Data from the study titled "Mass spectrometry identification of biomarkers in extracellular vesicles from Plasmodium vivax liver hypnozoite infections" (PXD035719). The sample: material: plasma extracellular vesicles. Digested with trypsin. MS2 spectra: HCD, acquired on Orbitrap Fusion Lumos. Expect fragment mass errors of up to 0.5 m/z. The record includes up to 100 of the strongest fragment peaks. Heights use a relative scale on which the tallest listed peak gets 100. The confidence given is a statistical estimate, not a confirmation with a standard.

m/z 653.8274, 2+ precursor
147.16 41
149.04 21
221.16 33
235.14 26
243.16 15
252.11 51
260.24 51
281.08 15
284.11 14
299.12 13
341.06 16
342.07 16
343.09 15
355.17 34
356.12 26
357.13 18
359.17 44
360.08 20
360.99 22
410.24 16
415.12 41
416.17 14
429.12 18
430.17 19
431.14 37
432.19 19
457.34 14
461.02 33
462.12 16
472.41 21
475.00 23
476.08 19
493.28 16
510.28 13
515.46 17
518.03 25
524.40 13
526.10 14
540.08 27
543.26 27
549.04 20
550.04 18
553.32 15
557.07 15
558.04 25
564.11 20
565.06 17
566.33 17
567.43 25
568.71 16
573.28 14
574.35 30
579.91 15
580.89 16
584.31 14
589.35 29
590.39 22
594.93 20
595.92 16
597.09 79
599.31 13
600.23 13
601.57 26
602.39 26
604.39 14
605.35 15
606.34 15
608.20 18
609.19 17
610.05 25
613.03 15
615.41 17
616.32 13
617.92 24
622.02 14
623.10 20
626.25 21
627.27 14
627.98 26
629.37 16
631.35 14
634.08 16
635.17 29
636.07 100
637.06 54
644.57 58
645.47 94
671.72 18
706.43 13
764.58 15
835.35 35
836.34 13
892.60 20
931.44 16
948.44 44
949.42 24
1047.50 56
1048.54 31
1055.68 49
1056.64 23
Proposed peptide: NHM(diox)QYEIVIK
Reliability: good
PTMs: dioxidation on M3
Mass error: +1.2 ppm
Intensity explained: 33%
Neutral mass: 1305.640 Da
Order not shown by the fragments: none
Ion assignments: 147.16 = y1+ | 235.14 = b2-NH3+ | 243.16 = y2-NH3+ | 252.11 = b2+ | 260.24 = y2+ | 359.17 = y3+ | 415.12 = b3+ | 416.17 = b3+ isotope | 472.41 = y4+ | 543.26 = b4+ | 597.09 = y9++ | 601.57 = y5+ | 644.57 = parent-H2O++ | 764.58 = y6+ | 835.35 = b6+ | 836.34 = b6+ isotope | 892.60 = y7+ | 931.44 = b7-NH3+ | 948.44 = b7+ | 949.42 = b7+ isotope | 1047.50 = b8+ | 1048.54 = b8+ isotope | 1055.68 = y8+ | 1056.64 = y8+ isotope